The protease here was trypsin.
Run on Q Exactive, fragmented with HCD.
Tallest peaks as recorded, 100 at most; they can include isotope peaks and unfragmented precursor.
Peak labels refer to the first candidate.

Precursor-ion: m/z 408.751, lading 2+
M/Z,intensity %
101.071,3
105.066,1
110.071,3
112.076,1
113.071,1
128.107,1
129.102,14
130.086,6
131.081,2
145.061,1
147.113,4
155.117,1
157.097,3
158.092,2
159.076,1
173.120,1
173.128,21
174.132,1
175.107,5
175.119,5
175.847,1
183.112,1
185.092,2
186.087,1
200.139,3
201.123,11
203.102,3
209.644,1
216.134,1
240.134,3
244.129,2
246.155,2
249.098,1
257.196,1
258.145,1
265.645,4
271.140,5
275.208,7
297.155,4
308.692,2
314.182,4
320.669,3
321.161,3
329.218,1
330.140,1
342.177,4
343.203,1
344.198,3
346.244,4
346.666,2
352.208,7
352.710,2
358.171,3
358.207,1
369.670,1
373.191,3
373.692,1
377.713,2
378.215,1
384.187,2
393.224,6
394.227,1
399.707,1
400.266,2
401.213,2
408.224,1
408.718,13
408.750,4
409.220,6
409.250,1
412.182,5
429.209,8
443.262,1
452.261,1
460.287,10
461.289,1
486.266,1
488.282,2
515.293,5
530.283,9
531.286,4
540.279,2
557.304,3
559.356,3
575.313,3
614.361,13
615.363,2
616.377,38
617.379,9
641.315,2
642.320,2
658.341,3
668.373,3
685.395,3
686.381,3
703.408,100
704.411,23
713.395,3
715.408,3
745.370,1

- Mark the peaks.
  y1 +K (147.113) | y2 +K (275.208) | y3 +A (346.244) | y4 +N (460.287) | y5 +V (559.356) | y6 +G (616.377) | y6(2+) (308.692) | y7 +S (703.408) | y7(2+) (352.208) | b2 +IS (201.123) | b3 +G (258.145) | y1-H2O (129.102) | y1-NH3 (130.086) | y2-H2O (257.196) | y3-NH3 (329.218) | y4-NH3 (443.262) | y7-H2O (685.395) | y7-NH3 (686.381) | y7-H2O(2+) (343.203) | b2-H2O (183.112) | b3-H2O (240.134) | a2 (173.128) | prec(2+) (408.750) | int SG (145.061) | int GV (157.097) | int NA-CO (158.092) | int NA (186.087) | int AK (200.139) | int SGV (244.129) | int GVN (271.140) | int NAK (314.182) | int GVNA (342.177) | int SGVN (358.171) | a2 iso1 (174.132) | y7(2+) iso1 (352.710) | prec(2+) iso1 (409.250) | y4 iso1 (461.289) | y6 iso1 (617.379) | y7 iso1 (704.411)

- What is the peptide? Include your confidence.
  ISGVNAKK (0.99)

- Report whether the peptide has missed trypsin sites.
  Count: 1. Location: after K7.

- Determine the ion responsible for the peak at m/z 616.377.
  The ion at m/z 616.377 is y6, corresponding to the last 6 residues (GVNAKK), charge 1+.